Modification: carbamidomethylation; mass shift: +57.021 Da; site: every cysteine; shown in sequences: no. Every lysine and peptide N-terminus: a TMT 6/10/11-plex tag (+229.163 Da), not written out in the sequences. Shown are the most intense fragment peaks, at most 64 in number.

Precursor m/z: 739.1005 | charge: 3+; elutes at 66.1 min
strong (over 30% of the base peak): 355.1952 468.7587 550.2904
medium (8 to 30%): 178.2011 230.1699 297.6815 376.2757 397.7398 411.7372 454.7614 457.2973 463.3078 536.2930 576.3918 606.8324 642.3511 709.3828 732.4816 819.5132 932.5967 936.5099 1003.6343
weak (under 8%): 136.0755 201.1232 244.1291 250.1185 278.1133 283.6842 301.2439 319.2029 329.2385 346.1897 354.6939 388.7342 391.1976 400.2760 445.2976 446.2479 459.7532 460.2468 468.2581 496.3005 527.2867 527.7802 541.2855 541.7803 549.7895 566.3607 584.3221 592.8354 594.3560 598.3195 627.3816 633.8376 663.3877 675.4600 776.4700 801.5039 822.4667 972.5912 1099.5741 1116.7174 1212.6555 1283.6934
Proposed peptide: VAGHDINYLALSGVLSK 99%
Precursor error: +0.8 ppm; Bond coverage: 16 of 16; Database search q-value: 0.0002; Order taken from the database: none
Annotated peaks: y1+ = 376.2757; y2+ = 463.3078; y3+ = 576.3918; y4+ = 675.4600; y5+ = 732.4816; y6+ = 819.5132; y7+ = 932.5967; y8+ = 1003.6343; y9+ = 1116.7174; b1+ = 329.2385; b2+ = 400.2760; b3+ = 457.2973; b4+ = 594.3560; b4++ = 297.6815; b5+ = 709.3828; b5++ = 355.1952; b6+ = 822.4667; b6++ = 411.7372; b7+ = 936.5099; b7++ = 468.7587; b8+ = 1099.5741; b8++ = 550.2904; b9+ = 1212.6555; b9++ = 606.8324; b10+ = 1283.6934; b10++ = 642.3511; y2-H2O+ = 445.2976; y6-H2O+ = 801.5039; b5-H2O++ = 346.1897; b7-H2O++ = 459.7532; b7-NH3++ = 460.2468; b8-H2O++ = 541.2855; b8-NH3++ = 541.7803; b9-NH3++ = 598.3195; b10-NH3++ = 633.8376; a1+ = 301.2439; a4+ = 566.3607; int. LS = 201.1232; int. SGV = 244.1291; int. NY-CO = 250.1185; int. NY = 278.1133; int. INY = 391.1976; Imm-Y = 136.0755; whole tag = 230.1699
Likely interfering peptide: IHFPLATYAPVISAEK (3+, m/z 739.10): b3+ = 627.3816; y4+ = 663.3877; y5+ = 776.4700; y7+ = 972.5912

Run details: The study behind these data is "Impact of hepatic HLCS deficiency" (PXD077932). The specimen is from Mus musculus. The sample: run type: fraction series; material: liver; genotype: Hlcs floxed; time: 24 h fasted; tmt mix: eGFP-injected control and iCre-injected Hlcs liver knockout; fraction: 12. Enzyme used for proteolysis: trypsin. Recorded with HCD fragmentation (instrument: Orbitrap Fusion Lumos).